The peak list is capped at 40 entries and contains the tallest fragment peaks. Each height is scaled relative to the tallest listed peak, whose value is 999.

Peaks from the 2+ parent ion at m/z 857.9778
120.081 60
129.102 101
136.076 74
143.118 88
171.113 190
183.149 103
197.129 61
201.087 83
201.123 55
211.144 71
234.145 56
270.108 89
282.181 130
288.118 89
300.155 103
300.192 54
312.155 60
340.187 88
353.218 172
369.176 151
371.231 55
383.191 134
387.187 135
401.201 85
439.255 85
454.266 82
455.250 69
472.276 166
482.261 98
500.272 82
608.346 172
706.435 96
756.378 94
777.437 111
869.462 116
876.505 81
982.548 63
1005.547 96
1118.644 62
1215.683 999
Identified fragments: 129.102: y1-H2O | 143.118: a2 | 171.113: b2 | 183.149: internal LP-CO | 201.087: internal AE | 201.123: internal SL | 211.144: internal LP | 234.145: y2 | 270.108: internal AES-H2O | 288.118: internal AES | 300.155: b3 | 340.187: internal PLE | 369.176: b4-H2O | 387.187: b4 | 401.201: internal AESL | 439.255: internal PLEV | 472.276: a5 | 482.261: b5-H2O | 500.272: b5 | 608.346: y11++ | 777.437: y7 | 876.505: y8 | 1005.547: y9 | 1215.683: y11
Peptide: VAESLPLEVSTEIISK (prob. 0.99)
Intensity explained: 71%
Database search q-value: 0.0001
Species: Psylliodes chrysocephalus
Precursor neutral mass: 1713.941 Da
Order taken from the database: V1-A2, P6-L7, S10-I14, S15-K16

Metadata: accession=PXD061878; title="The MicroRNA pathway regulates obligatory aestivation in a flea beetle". The sample was obtained from Psylliodes chrysocephalus. The digestion used trypsin. How were the spectra acquired? On Q Exactive, using HCD.